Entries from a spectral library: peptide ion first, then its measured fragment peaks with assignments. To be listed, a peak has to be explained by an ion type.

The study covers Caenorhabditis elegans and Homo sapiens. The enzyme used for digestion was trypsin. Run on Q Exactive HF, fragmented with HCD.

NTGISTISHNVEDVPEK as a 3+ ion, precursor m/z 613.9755
129.103 52 y1-H2O
130.087 42 y1-NH3
147.113 70 y1
188.103 46 a2
199.073 15 b2-NH3
216.098 65 b2
255.109 12 b3-H2O
258.146 21 y2-H2O
273.120 13 b3
276.156 15 y2
373.209 100 y3
472.276 35 y4
577.283 14 y10²⁺
716.349 11 y6
727.862 22 y13²⁺
1153.560 30 y10
Probability: 99%